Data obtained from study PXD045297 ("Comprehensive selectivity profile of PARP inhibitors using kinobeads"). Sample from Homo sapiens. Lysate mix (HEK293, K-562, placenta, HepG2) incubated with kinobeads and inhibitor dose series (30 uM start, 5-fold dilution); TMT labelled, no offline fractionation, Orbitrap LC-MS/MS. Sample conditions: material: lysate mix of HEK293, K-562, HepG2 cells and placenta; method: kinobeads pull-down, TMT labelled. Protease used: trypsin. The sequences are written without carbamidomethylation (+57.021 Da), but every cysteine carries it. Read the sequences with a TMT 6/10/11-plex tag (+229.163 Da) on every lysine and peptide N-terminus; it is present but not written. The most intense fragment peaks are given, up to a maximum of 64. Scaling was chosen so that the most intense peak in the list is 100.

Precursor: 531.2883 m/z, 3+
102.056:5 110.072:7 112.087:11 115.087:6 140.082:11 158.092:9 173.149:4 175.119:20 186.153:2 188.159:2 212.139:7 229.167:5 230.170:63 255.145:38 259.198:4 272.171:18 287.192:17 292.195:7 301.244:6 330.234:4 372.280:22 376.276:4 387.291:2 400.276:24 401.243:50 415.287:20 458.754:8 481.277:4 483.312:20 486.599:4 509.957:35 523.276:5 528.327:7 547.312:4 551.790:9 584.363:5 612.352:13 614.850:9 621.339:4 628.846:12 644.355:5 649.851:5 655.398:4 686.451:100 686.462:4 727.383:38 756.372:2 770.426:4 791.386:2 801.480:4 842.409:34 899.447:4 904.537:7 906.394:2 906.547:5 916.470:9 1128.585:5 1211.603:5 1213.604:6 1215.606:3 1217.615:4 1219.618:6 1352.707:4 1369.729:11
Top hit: GLM[Oxidation]EDDGKPR
Confidence: 0.99
Competing matches: none
Modified residues: oxidation on M3 | Precursor mass error: -0.7 ppm | Intensity explained: 73% | From protein: Ribosomal protein S6 kinase alpha-1 (RPS6KA1, Q15418) | Residues: 385-394 | Species: Homo sapiens | Measured neutral mass: 1590.843 Da | Termini: one end was not made by the enzyme
Annotation:
102.056 5 imm E
110.072 7 ?
112.087 11 imm R-NH3
115.087 6 ?
140.082 11 ?
158.092 9 y1-NH3
173.149 4 ?
175.119 20 y1
186.153 2 ?
188.159 2 ?
212.139 7 ?
229.167 5 ?
230.170 63 cleaved tag
255.145 38 y2-NH3
259.198 4 a1
272.171 18 y2
287.192 17 b1
292.195 7 ?
301.244 6 ?
330.234 4 ?
372.280 22 a2
376.276 4 ?
387.291 2 int(GK-CO)
400.276 24 b2
401.243 50 y5++
415.287 20 int(GK)
458.754 8 y6++
481.277 4 ?
483.312 20 b3-CH4SO
486.599 4 ?
509.957 35 prec-CH4SO+++
523.276 5 y7++
528.327 7 ?
547.312 4 b3
551.790 9 ?
584.363 5 ?
612.352 13 b4-CH4SO
614.850 9 ?
621.339 4 ?
628.846 12 ?
644.355 5 ?
649.851 5 ?
655.398 4 ?
686.451 100 y4
686.462 4 ?
727.383 38 b5-CH4SO
756.372 2 ?
770.426 4 ?
791.386 2 b5
801.480 4 y5
842.409 34 b6-CH4SO
899.447 4 ?
904.537 7 ?
906.394 2 ?
906.547 5 ?
916.470 9 ?
1128.585 5 y8-CH4SO
1211.603 5 ?
1213.604 6 ?
1215.606 3 ?
1217.615 4 ?
1219.618 6 ?
1352.707 4 ?
1369.729 11 ?